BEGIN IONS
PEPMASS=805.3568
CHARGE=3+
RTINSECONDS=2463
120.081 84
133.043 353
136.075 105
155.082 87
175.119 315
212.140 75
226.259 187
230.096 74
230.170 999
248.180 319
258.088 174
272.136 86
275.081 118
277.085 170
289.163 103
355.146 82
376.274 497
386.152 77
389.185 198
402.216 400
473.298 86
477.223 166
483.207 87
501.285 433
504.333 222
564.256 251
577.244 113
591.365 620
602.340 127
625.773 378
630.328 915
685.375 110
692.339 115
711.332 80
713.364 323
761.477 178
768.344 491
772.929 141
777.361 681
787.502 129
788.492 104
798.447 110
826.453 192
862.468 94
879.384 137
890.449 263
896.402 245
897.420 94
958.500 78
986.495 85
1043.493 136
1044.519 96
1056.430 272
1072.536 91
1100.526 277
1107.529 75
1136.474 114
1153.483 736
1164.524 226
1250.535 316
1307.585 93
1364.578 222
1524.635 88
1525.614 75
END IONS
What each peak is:
175.119	y1 +R
289.163	y2 +N
477.223	y4 +GM
564.256	y5 +S
711.332	y6 +F
768.344	y7 +G
896.402	y8 +Q
1056.430	y9 +C(cam)
1153.483	y10 +P
577.244	y10^2+
1250.535	y11 +P
625.773	y11^2+
1364.578	y13 +GG
402.216	b2 +(tmt)-GD
501.285	b3 +V
630.328	b4 +E
777.361	b5 +M(ox)
890.449	b6 +L
1164.524	b9 +C(cam)GG
272.136	y2-NH3
879.384	y8-NH3
713.364	b5-CH4SO
826.453	b6-CH4SO
1100.526	b9-CH4SO
473.298	a3
155.082	int. GP
230.096	int. PC(cam)-CO
258.088	int. PC(cam)
275.081	int. C(cam)GG
277.085	int. EM(ox)
355.146	int. PPC(cam)
386.152	int. PC(cam)Q
120.081	imm(F)
133.043	imm(C(cam))
230.170	tag ion
Top hit: (tmt)-GDVEM(ox)LC(cam)GGPPC(cam)QGFSGMNR
P(correct): 99%
Mods: a TMT 6/10/11-plex tag on the N-terminus, oxidation on M5, carbamidomethylation on C7 and carbamidomethylation on C12; Molecular formula: C95[13C]4H157N28[15N]O33S4; Precursor mass error: -0.0 ppm; Matched intensity: 69%; Cleavages seen: 16 of 19; Organism: Homo sapiens

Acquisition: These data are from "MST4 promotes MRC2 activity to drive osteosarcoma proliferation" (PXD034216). Taxon: Homo sapiens. Sample details: strain: SaOS-2; material: osteosarcoma cells; tmt mix: MST4 overexpression and empty vector control, three replicates each. Digestion: trypsin. These are HCD spectra acquired on Orbitrap Fusion.